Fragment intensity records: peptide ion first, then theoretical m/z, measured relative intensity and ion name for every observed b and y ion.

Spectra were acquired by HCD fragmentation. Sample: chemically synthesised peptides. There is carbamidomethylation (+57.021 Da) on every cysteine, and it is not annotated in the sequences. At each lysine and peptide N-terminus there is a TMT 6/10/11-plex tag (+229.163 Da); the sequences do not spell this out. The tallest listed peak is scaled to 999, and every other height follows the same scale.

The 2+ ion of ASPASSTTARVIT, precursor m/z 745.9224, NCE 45
120.066	60	y1
301.207	999	b1
388.239	719	b2
556.329	509	b4
580.317	350	b10 2+
643.361	430	b5
730.393	230	b6
831.441	200	b7
932.489	110	b8
1103.605	160	y11

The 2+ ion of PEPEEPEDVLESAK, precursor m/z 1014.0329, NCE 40
327.223	40	b1
376.276	539	y1
447.313	230	y2
456.266	999	b2
534.345	440	y3
553.318	50	b3
663.387	230	y4
682.361	360	b4
776.472	210	y5
811.404	410	b5
875.540	200	y6
990.567	80	y7
1037.499	60	b7
1119.609	30	y8
1152.526	400	b8
1216.662	240	y9
1251.594	70	b9
1345.705	40	y10
1364.678	40	b10
1493.721	30	b11
1571.800	80	y12

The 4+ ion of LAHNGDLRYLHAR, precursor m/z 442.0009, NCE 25
175.119	90	y1
246.156	20	y2
276.179	270	b3 2+
310.187	10	y7 3+
333.200	140	b4 2+
343.254	50	b1
361.711	60	b5 2+
369.547	20	b8 3+
383.215	30	y3
405.551	20	y10 3+
408.235	10	y6 2+
414.291	380	b2
419.224	549	b6 2+
423.902	10	b9 3+
451.237	60	y11 3+
461.596	20	b10 3+
464.777	999	y7 2+
496.299	20	y4
507.283	30	b11 3+
522.291	40	y8 2+
530.962	10	b12 3+
550.802	300	y9 2+
607.823	629	y10 2+
659.362	30	y5
676.353	10	y11 2+
691.891	20	b10 2+
711.871	10	y12 2+

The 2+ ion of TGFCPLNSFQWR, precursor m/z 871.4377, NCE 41
175.119	869	y1
331.218	420	b1
361.198	170	y2
388.239	440	b2
489.257	90	y3
535.308	579	b3
636.325	120	y4
695.338	999	b4
723.357	160	y5
792.391	80	b5
837.400	100	y6
905.475	230	b6
950.484	60	y7
1019.518	170	b7
1047.537	400	y8
1106.550	80	b8
1207.568	160	y9
1354.636	60	y10
1411.658	160	y11

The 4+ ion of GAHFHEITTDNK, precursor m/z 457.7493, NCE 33
120.081	30	immonium F
245.663	20	y2 2+
248.147	40	b3 2+
303.491	50	b6 3+
321.682	20	b4 2+
341.185	20	b7 3+
358.229	50	b2
374.868	40	b8 3+
376.276	390	y1
390.211	340	b5 2+
454.732	999	b6 2+
490.319	290	y2
495.288	130	b3
511.274	240	b7 2+
561.798	40	b8 2+
605.346	90	y3
642.356	120	b4
669.836	40	b10 2+
706.393	20	y4
779.415	20	b5

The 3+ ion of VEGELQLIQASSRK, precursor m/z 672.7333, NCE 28
310.208	116	y3 2+
329.239	883	b1
353.724	116	y4 2+
376.276	674	y1
389.243	139	y5 2+
453.272	232	y6 2+
458.281	651	b2
509.814	139	y7 2+
566.356	186	y8 2+
630.385	209	y9 2+
644.345	651	b4
686.927	697	y10 2+
706.441	70	y4
751.449	93	y11 2+
757.429	186	b5
777.478	209	y5
779.959	674	y12 2+
820.962	139	b13 2+
844.481	999	y13 2+
885.488	558	b6
905.537	186	y6
998.572	349	b7
1018.621	116	y7
1111.656	163	b8